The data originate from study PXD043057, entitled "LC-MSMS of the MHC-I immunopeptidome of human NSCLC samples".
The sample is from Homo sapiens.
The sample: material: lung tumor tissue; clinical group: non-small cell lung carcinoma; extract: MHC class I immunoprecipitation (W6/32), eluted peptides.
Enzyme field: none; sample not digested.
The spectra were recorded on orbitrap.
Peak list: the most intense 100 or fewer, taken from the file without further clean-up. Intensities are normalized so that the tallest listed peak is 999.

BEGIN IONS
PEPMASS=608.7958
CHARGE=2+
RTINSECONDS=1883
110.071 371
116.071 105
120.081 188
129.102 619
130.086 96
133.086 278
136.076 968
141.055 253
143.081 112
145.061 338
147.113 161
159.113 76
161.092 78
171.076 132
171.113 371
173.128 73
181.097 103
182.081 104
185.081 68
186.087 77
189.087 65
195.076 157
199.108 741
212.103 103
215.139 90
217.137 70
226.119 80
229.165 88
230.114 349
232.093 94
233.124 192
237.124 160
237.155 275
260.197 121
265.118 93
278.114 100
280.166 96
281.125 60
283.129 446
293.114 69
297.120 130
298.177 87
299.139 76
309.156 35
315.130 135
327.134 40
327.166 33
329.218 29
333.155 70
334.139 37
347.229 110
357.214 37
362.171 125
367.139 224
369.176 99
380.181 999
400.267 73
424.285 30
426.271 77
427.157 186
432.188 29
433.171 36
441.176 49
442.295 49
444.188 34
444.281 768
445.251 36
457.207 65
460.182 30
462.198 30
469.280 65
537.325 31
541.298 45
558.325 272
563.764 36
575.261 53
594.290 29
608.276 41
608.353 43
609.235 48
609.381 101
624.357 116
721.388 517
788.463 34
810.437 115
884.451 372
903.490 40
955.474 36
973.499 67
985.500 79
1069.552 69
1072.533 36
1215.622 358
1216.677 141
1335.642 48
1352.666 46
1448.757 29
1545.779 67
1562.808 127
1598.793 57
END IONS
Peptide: SGSTYYNPSLK - very strong, 99%
Precursor error: -0.1 ppm; Matched intensity: 34%; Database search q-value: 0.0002; Measured neutral mass: 1215.577 Da
Fragment ions: 129.102 y1-18; 130.086 y1-17; 136.076 immonium Y; 145.061 b2; 147.113 y1; 232.093 b3; 260.197 y2; 280.166 int. PSL-18; 298.177 int. PSL; 315.130 b4-18; 329.218 y3-18; 347.229 y3; 426.271 y4-18; 441.176 int. YYN; 444.281 y4; 462.198 int. YNPS; 541.298 y5-17; 558.325 y5; 721.388 y6; 884.451 y7; 985.500 y8; 1072.533 y9